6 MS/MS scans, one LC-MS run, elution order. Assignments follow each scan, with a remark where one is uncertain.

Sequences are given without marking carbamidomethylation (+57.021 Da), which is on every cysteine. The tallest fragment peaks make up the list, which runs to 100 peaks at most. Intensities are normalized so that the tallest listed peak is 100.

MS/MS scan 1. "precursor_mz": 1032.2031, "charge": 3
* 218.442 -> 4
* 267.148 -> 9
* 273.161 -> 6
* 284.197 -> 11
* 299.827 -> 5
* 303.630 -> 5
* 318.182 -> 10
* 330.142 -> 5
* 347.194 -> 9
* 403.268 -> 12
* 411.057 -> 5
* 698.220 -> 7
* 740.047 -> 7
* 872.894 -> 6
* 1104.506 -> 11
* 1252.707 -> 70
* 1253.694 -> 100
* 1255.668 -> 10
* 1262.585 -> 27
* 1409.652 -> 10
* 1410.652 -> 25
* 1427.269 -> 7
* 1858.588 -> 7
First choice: no reliable match
Observed mass: 3093.587 Da

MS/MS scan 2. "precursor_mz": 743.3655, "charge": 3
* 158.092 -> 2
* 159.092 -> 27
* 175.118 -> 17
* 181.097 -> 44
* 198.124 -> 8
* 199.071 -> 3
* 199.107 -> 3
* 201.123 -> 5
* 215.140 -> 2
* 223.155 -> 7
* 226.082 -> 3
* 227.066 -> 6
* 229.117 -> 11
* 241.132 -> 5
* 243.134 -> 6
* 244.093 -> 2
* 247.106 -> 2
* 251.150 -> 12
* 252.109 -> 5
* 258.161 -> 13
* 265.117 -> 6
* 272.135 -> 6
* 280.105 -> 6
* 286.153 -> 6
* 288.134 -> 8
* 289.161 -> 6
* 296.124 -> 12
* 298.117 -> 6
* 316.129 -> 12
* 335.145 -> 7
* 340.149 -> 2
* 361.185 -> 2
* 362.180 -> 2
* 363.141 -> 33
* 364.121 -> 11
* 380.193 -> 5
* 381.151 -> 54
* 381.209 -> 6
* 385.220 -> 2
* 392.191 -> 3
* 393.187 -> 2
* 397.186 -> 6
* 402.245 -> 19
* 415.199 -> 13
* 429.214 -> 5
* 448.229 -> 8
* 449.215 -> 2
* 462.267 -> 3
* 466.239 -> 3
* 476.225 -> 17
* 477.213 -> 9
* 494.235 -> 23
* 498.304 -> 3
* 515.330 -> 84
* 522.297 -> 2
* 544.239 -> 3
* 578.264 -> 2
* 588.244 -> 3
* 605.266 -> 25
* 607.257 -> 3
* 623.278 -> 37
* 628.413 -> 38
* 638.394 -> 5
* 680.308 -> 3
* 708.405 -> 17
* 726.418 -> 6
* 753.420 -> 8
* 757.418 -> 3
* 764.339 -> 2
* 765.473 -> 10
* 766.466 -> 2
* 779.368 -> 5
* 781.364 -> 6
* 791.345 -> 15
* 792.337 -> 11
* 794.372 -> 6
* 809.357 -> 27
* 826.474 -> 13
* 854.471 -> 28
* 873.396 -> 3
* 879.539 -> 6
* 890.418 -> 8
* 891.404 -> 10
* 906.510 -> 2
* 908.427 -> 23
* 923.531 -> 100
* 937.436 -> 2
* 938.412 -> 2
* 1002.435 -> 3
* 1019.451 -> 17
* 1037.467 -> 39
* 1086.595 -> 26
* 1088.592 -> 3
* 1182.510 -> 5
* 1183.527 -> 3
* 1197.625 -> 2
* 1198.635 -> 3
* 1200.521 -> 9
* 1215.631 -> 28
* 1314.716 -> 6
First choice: FNEEGAYPQFLSCGLLQVR, probability 0.75
Observed mass: 2227.075 Da
Fragment assignments: {"y4+": 515.33, "y5+": 628.41, "y3+": 402.25, "y1+": 175.12, "y4-NH3+": 498.30, "y1-NH3+": 158.09, "y3-NH3+": 385.22}

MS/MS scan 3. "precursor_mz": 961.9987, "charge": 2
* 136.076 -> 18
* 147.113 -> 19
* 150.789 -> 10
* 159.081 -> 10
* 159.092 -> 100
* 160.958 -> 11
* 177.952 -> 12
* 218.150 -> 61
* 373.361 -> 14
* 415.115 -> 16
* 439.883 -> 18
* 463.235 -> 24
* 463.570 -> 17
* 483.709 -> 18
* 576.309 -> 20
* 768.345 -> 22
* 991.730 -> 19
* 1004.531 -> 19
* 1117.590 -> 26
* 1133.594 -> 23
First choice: LYWLVDESTDRIVDAK, probability 0.90
Formula: C87H135N21O28
Share of listed intensity explained: 60%
Cleavages seen: 6 of 15
Observed mass: 1921.983 Da
Fragment assignments: {"imm W": 159.09, "y2+": 218.15, "b3+": 463.24, "y10+": 1133.59, "b4+": 576.31, "y9+": 1004.53, "y1+": 147.11, "imm Y": 136.08}

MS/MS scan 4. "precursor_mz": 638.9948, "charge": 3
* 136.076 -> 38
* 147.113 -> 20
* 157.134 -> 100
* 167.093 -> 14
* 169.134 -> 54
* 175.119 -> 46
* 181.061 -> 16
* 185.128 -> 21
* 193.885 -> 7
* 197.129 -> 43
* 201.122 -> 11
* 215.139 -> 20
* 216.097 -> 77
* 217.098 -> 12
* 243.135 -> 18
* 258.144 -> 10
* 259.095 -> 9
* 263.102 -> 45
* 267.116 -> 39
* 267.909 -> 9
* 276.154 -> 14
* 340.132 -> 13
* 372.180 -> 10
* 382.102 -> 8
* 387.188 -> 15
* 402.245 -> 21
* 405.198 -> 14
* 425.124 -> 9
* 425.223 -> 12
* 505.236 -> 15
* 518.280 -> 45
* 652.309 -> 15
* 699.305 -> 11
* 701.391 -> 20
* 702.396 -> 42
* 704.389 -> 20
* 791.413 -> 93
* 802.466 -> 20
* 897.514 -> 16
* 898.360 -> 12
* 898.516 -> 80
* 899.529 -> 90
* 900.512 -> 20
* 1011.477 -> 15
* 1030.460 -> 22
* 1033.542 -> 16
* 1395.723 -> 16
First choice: unassigned
Observed mass: 1913.963 Da

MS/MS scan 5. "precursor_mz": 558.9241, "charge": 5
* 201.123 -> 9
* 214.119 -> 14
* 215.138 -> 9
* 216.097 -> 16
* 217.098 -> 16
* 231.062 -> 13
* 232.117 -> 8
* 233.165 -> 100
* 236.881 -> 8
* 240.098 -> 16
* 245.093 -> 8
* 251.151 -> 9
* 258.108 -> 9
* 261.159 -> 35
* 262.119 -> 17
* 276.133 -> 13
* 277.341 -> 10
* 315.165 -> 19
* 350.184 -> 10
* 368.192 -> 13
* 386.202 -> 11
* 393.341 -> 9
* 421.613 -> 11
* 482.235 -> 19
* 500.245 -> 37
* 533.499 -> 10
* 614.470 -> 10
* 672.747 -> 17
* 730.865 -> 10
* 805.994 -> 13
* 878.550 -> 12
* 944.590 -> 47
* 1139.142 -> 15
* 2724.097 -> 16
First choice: no confident match
Observed mass: 2789.584 Da

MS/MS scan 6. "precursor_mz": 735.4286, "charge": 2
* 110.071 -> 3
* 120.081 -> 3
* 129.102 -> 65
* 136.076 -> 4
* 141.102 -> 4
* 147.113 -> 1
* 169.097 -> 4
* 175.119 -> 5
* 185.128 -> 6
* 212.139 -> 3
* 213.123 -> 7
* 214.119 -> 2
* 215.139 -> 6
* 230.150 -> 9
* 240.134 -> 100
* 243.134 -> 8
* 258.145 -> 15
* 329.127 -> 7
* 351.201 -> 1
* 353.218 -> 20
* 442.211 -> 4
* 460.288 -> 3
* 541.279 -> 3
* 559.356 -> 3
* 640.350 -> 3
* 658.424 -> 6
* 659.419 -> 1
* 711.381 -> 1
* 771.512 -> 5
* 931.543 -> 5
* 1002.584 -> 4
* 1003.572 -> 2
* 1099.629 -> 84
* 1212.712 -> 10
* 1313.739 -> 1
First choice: unidentified
Observed mass: 1468.843 Da

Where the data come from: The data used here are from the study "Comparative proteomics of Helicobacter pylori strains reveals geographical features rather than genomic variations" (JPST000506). The sample: organism: Helicobacter pylori. Enzyme: trypsin.